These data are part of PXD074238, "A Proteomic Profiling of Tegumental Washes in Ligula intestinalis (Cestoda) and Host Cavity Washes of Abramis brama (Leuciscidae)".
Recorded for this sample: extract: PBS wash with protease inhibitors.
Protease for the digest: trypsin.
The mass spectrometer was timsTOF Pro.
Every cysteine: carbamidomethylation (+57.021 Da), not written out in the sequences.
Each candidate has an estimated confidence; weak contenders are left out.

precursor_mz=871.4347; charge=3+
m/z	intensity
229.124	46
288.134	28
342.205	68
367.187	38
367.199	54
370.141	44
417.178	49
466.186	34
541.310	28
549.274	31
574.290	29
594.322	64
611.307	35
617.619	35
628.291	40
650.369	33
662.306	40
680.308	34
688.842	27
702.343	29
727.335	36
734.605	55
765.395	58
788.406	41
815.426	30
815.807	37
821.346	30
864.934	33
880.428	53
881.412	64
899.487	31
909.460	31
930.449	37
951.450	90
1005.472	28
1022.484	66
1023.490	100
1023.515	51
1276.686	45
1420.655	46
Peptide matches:
#1 LIDPTFTTLTATWEAADGNVQGYK [90%]
PTMs: none | Calculated mass: 2611.2806 Da | Share of listed intensity explained: 35% | Bond coverage: 8 of 23 | Neutral mass: 2611.282 Da
Explained peaks: 951.450 (y9+); 342.205 (b3+); 1022.484 (y10+); 594.322 (y5+); 765.395 (y7+); 367.199 (y3+); 880.428 (y8+); 417.178 (int. TWE); 1420.655 (y13-H2O+); 788.406 (b7+); 1005.472 (y10-NH3+)